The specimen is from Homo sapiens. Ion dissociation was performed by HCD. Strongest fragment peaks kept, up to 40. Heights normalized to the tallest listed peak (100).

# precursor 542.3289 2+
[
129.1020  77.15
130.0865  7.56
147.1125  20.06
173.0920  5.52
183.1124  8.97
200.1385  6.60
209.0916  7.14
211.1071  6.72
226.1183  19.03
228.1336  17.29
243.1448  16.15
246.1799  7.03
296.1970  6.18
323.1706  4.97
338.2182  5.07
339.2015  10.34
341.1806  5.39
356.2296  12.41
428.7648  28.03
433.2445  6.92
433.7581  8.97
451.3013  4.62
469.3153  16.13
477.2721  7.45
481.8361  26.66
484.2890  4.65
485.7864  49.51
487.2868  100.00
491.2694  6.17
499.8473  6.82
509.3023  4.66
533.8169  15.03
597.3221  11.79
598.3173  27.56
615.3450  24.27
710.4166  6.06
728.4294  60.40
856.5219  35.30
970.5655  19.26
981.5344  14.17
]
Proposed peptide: INKLQPGSVK, 99%
Modified residues: none
Monoisotopic mass: 1082.6448 Da
Precursor mass error: -1.4 ppm
Intensity explained: 84%
Bond coverage: 7 of 9
Residues the ladder does not order: P6-S8
Peak annotations:
- 129.1020: y1-H2O
- 130.0865: y1-NH3
- 147.1125: y1
- 200.1385: a2
- 211.1071: b2-NH3
- 226.1183: int. QP
- 228.1336: b2
- 243.1448: int. NK
- 246.1799: y2
- 338.2182: b3-H2O
- 339.2015: b3-NH3
- 341.1806: int. PGSV
- 356.2296: b3
- 428.7648: y8++
- 451.3013: b4-H2O
- 469.3153: b4
- 477.2721: y9-NH3++
- 484.2890: int. NKLQ
- 485.7864: y9++
- 487.2868: y5
- 533.8169: precursor-NH3++
- 598.3173: y6-NH3
- 615.3450: y6
- 710.4166: y7-H2O
- 728.4294: y7
- 856.5219: y8
- 970.5655: y9